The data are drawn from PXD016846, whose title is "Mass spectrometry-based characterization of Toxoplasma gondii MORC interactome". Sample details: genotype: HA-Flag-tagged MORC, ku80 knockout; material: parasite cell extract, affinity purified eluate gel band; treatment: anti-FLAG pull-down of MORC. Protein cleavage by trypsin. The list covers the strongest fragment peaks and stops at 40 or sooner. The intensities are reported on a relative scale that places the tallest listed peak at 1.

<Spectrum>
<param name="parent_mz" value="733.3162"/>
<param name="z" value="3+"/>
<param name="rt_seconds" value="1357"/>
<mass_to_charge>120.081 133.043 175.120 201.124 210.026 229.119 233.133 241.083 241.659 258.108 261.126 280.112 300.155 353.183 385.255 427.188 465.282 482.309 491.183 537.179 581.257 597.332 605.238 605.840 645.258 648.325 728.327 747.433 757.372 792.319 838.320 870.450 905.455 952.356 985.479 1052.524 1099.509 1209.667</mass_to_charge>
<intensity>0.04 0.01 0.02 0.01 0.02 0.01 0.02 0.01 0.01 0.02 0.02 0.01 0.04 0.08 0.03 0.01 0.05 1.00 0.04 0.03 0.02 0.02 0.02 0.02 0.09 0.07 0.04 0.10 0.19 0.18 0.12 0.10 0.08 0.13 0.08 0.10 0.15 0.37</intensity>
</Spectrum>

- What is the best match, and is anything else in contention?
  M(ox)LDDPGFC(cam)FNDIC(cam)DPPLR [firm, 99%]

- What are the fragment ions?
  - imm(F), 120.08
- imm(C(cam)), 133.04
- y1, 175.12
- internal-LD-CO, 201.12
- internal-LD, 229.12
- a2, 233.13
- y4^2+, 241.66
- b2, 261.13
- y3, 385.26
- y4-NH3, 465.28
- y4, 482.31
- b4, 491.18
- internal-C(cam)FND, 537.18
- b6-CH4SO, 581.26
- y5, 597.33
- b6, 645.26
- b7-CH4SO, 728.33
- y6, 757.37
- b7, 792.32
- y7, 870.45
- b8, 952.36
- y8, 985.48
- y9, 1099.51

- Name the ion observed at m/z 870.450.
  m/z 870.450 represents y7, namely the last 7 residues (ICDPPLR), charge 1+.

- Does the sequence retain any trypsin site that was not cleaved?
  There are none.

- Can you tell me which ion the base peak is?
  For m/z 482.309, the assignment is y4: the last 4 residues (PPLR), charge 1+.

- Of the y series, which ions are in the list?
  y1, y3, y4, y5, y6, y7, y8 and y9.